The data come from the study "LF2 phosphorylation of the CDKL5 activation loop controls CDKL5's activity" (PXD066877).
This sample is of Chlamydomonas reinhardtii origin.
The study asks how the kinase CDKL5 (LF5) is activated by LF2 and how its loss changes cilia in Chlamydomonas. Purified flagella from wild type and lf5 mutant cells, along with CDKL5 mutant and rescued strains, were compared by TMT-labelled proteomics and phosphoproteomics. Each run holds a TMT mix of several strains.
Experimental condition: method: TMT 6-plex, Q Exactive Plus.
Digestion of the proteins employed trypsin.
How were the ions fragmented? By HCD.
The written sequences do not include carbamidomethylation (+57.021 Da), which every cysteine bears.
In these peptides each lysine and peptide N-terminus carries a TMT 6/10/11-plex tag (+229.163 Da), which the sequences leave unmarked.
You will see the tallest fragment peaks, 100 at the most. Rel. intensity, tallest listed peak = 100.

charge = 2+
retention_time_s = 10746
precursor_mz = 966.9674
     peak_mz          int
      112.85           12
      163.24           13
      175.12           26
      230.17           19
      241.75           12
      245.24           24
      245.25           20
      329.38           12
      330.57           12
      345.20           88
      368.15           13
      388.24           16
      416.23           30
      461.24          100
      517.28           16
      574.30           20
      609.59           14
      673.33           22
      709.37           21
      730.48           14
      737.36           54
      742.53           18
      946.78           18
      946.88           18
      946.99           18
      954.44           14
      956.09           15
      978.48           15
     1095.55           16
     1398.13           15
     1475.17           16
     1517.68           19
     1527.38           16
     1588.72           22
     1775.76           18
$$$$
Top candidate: DATGYLEGSHPDNTAR
Chance of being right: 0.99
Could also be: none
Monoisotopic mass: 1931.9176 Da
Species: Chlamydomonas reinhardtii
Residues the ladder does not order: L6-E7, G8-H10, P11-D12, N13-A15
Peaks accounted for: y4 461.24; b1 345.20; b5 737.36; b2 416.23; y1 175.12; y6 673.33; y15 1588.72; a5 709.37; b4 574.30; whole tag 230.17; y14 1517.68; b3 517.28; a2 388.24; y9 954.44